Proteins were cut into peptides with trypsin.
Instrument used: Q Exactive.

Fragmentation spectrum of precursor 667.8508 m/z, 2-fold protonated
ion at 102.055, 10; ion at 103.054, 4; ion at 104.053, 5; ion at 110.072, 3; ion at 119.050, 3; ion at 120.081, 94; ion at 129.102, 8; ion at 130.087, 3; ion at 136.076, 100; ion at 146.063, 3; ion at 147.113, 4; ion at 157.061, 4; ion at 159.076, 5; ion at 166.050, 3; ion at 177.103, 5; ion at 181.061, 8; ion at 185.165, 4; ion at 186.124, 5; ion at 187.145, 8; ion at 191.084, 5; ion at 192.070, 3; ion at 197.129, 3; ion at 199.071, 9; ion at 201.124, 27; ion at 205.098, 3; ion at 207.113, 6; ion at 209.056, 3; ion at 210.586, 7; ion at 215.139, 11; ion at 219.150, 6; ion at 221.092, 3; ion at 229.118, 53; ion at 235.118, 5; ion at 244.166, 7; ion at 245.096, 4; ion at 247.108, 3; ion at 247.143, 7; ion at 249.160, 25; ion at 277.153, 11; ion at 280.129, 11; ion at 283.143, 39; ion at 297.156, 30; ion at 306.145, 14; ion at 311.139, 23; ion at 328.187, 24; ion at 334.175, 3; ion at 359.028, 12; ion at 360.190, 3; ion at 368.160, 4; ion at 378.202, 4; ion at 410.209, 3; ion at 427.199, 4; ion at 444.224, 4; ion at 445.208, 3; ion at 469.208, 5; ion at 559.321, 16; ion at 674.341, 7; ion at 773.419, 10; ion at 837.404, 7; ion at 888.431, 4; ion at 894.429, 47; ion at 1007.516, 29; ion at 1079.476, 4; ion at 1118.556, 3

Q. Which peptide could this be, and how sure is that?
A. DLVIGYDSPLSR - confident

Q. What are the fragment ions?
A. 559.321 -> y5+, 674.341 -> y6+, 837.404 -> y7+, 894.429 -> y8+, 1007.516 -> y9+, 229.118 -> b2+, 328.187 -> b3+, 410.209 -> y7-H2O++, 201.124 -> a2+, 334.175 -> internal-IGY, 136.076 -> imm(Y)

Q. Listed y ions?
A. y5, y6, y7, y8 and y9.

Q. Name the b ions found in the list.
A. b2 and b3.